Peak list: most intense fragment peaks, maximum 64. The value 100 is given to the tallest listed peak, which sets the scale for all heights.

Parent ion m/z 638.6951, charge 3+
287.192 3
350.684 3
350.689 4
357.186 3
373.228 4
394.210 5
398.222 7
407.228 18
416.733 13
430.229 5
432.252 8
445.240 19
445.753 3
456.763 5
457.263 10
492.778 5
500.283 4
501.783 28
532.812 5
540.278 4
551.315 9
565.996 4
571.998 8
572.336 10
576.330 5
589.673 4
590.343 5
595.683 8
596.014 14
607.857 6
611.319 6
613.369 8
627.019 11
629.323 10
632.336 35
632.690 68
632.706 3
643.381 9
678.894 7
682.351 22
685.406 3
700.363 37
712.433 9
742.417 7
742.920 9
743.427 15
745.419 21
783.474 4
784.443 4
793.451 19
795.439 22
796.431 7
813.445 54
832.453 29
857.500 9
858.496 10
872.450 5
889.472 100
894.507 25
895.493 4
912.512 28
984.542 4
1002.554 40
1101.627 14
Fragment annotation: y8 889.472 | p-H2O+++ 632.690 | b8 813.445 | y9 1002.554 | b7 700.363 | y5 632.336 | y7 832.453 | y9++ 501.783 | b9 912.512 | b9-H2O 894.507 | b7-H2O 682.351 | b8-H2O 795.439 | y6 745.419 | y15++ 793.451 | y8++ 445.240 | b8++ 407.228 | y14++ 13C 743.427 | y10 1101.627 | y7++ 416.733 | b6 629.323 | y16+++ 13C 572.336 | y14++ 742.920 | y10++ 551.315 | y16++ 857.500 | y12++ 643.381 | y16+++ 571.998 | y3 432.252 | b8-H2O++ 398.222 | y13++ 678.894 | y11++ 607.857 | b6-H2O 611.319 | y8-NH3 872.450 | b9++ 456.763 | b12-H2O++ 576.330 | y9-H2O++ 492.778 | b4 430.229 | b11-H2O++ 532.812 | b9-NH3 895.493 | y9-H2O 984.542 | b5-H2O 540.278 | y15-H2O++ 784.443 | b7++ 350.684 | EAR internal 357.186
Top hit: EAKTQAALVLGSLEARKE 99%
PTMs: none; Molecular formula: C82H144N24O28; Share of listed intensity explained: 85%; Cleavages seen: 13 of 17; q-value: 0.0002; From protein: Formimidoyltransferase-cyclodeaminase (Ftcd, Q91XD4); Position in protein: 524-541

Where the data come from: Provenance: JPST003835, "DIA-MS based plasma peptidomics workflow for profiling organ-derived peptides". Taxonomy: Mus musculus. Conditions of this sample: material: liver; extract: endogenous peptide extract. There was no protease digestion in this experiment. Tandem mass spectra were obtained on timsTOF HT.